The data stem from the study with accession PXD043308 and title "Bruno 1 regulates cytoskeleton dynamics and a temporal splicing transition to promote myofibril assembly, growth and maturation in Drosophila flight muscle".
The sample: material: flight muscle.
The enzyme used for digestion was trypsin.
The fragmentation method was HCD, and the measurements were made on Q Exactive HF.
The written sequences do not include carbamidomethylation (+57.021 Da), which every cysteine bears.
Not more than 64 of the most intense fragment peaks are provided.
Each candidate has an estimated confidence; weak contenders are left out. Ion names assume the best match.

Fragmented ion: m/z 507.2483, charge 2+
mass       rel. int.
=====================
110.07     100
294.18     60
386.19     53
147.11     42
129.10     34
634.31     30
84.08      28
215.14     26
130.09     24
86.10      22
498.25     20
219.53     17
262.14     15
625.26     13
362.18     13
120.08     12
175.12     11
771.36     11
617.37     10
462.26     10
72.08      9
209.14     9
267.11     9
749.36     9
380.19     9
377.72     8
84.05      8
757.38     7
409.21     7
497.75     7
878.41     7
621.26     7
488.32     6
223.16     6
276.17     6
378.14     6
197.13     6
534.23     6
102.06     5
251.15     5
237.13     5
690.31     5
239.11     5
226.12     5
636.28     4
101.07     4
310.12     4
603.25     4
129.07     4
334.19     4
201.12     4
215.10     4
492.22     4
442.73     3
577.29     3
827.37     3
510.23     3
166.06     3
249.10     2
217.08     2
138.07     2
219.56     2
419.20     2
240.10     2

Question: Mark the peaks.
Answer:
84.05	E-H2O immonium
84.08	K-NH3 immonium
86.10	L/I immonium
102.06	a1
110.07	H immonium
129.10	y1-H2O
130.09	y1-NH3
147.11	y1
201.12	internal SL
215.14	a2
223.16	internal IH-CO
251.15	internal IH
262.14	y2
310.12	internal HGD
362.18	b3-H2O
380.19	b3
386.19	y7(2+)
419.20	b4-H2O
442.73	y8(2+)
462.26	y4
498.25	prec-H2O(2+)
534.23	b5-H2O
577.29	y5
621.26	b6-H2O
634.31	y6
771.36	y7

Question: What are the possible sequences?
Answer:
1. EIHGDSLDK | confident, 99%

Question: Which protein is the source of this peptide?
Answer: Calcium load-activated calcium channel (anon-37B-2, Q9VJ11), residues 52 to 60.

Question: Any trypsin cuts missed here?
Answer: It has none.

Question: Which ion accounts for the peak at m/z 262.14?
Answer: m/z 262.14 is assigned as y2, that is, the last 2 residues (DK), charge 1+.